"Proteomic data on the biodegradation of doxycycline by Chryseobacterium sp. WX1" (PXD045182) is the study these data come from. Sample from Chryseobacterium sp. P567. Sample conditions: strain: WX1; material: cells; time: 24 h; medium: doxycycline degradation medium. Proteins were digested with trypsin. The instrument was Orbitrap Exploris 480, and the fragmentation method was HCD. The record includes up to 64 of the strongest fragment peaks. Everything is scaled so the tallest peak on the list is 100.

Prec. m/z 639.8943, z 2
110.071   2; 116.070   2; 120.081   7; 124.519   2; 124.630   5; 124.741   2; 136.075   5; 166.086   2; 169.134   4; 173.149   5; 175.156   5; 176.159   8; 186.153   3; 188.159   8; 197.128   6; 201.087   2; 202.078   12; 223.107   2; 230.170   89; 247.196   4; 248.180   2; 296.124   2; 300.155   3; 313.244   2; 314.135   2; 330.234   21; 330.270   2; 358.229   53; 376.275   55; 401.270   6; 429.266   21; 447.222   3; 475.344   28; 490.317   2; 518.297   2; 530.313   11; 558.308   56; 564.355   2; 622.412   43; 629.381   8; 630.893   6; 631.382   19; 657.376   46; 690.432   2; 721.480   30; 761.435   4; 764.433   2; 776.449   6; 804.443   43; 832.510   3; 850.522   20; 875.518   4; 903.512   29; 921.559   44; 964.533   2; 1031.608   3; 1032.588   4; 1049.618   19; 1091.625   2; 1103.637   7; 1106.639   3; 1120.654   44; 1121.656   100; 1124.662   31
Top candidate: (+229.16)-QAEVFVK(+229.16), 99%
Modifications: a TMT 6/10/11-plex tag on the N-terminus and a TMT 6/10/11-plex tag on K7
Mass error: -0.7 ppm
Matched intensity: 68%
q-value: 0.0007
Neutral mass: 1277.774 Da
Identified fragments:
110.071   2 (?); 116.070   2 (?); 120.081   7 (imm F); 124.519   2 (?); 124.630   5 (?); 124.741   2 (?); 136.075   5 (?); 166.086   2 (?); 169.134   4 (?); 173.149   5 (?); 175.156   5 (?); 176.159   8 (?); 186.153   3 (?); 188.159   8 (?); 197.128   6 (?); 201.087   2 (int AE); 202.078   12 (?); 223.107   2 (?); 230.170   89 (whole tag); 247.196   4 (?); 248.180   2 (?); 296.124   2 (?); 300.155   3 (int AEV); 313.244   2 (?); 314.135   2 (?); 330.234   21 (a1); 330.270   2 (?); 358.229   53 (b1); 376.275   55 (y1); 401.270   6 (a2); 429.266   21 (b2); 447.222   3 (int AEVF); 475.344   28 (y2); 490.317   2 (?); 518.297   2 (?); 530.313   11 (a3); 558.308   56 (b3); 564.355   2 (?); 622.412   43 (y3); 629.381   8 (a4); 630.893   6 (precursor-H2O^2); 631.382   19 (precursor-NH3^2); 657.376   46 (b4); 690.432   2 (?); 721.480   30 (y4); 761.435   4 (?); 764.433   2 (?); 776.449   6 (a5); 804.443   43 (b5); 832.510   3 (y5-H2O); 850.522   20 (y5); 875.518   4 (a6); 903.512   29 (b6); 921.559   44 (y6); 964.533   2 (?); 1031.608   3 (?); 1032.588   4 (?); 1049.618   19 (?); 1091.625   2 (?); 1103.637   7 (?); 1106.639   3 (?); 1120.654   44 (?); 1121.656   100 (?); 1124.662   31 (?)